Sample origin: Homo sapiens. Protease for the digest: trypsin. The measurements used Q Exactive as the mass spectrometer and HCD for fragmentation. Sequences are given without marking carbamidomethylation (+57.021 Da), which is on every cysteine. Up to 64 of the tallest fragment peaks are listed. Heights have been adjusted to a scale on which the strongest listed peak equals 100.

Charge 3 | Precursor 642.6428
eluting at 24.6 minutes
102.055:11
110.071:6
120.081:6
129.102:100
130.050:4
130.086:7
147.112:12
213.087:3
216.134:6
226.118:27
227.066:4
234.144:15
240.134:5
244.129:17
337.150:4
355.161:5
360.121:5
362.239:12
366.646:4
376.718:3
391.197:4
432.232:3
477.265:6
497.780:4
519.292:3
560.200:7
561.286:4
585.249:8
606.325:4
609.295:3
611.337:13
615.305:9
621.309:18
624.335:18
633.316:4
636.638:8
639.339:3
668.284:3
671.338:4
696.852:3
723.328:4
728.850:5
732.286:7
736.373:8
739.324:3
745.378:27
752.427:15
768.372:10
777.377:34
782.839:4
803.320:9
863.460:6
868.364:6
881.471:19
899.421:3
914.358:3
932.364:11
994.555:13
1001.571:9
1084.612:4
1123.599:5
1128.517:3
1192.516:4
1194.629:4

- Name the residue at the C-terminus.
  Lysine, symbol K.

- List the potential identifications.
  (ac)-SDKPDM(ox)AEIEKFDKSK
Certainty: 99%
Competing matches: n/a

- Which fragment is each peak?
  129.10: y1-H2O | 777.38: y13++ | 745.38: y13-CH4SO++ | 881.47: y7 | 624.34: y5 | 621.31: prec-CH4SO+++ | 244.13: internal DK | 234.14: y2 | 752.43: y6 | 994.56: y8 | 147.11: y1 | 362.24: y3 | 102.06: a1 | 932.36: b8 | 768.37: y13-H2O++ | 803.32: b7 | 636.64: prec-H2O+++ | 585.25: b5 | 130.09: y1-NH3 | 560.20: internal PDM(ox)AE | 732.29: b6 | 863.46: y7-H2O | 216.13: y2-H2O | 868.36: b8-CH4SO | 477.27: y4 | 120.08: immonium F | 355.16: b3-H2O | 360.12: internal PDM(ox) | 1123.60: y9 | 728.85: y12++ | 497.78: y8++ | 227.07: b2-H2O | 782.84: b13++ | 130.05: b1 | 391.20: internal KFD | 366.65: b6++ | 1194.63: y10 | 606.33: y5-H2O | 671.34: y11++ | 561.29: y14+++ | 639.34: y11-CH4SO++ | 739.32: b7-CH4SO | 696.85: y12-CH4SO++ | 213.09: internal PD | 432.23: y7-H2O++ | 376.72: y6++ | 519.29: internal KFDK | 914.36: b8-H2O | 668.28: b6-CH4SO